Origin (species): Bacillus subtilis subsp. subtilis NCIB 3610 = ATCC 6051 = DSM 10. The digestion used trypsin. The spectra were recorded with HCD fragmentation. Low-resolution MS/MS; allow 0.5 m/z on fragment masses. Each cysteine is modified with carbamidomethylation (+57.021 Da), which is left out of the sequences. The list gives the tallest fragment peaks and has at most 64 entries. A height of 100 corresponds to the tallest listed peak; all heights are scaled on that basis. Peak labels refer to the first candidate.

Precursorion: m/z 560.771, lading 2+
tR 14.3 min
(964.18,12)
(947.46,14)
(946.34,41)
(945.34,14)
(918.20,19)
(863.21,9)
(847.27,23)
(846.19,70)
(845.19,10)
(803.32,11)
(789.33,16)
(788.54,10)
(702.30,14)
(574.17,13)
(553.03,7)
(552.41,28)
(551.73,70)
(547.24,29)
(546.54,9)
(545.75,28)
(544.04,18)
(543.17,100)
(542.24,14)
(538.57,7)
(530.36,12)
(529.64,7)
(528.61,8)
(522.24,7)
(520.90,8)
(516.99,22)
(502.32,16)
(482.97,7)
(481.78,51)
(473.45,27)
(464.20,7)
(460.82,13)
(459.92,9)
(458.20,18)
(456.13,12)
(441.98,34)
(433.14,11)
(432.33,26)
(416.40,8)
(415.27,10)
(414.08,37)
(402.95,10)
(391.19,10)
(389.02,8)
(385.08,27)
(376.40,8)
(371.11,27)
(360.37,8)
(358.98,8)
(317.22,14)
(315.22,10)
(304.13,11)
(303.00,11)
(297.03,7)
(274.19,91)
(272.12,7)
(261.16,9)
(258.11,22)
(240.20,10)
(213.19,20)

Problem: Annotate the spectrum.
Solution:
240.20  b3-H2O
258.11  b3
297.03  b4-H2O
304.13  y2
315.22  b4
360.37  y6(2+)
391.19  y3
432.33  y8(2+)
481.78  y9(2+)
547.24  y4
551.73  parent-H2O(2+)
574.17  b7
702.30  y6-NH3 or a8
789.33  y7-NH3 or a9
863.21  y8
946.34  b10
947.46  b10 M+1

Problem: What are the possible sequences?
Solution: SAVGSGDRSER - 0.99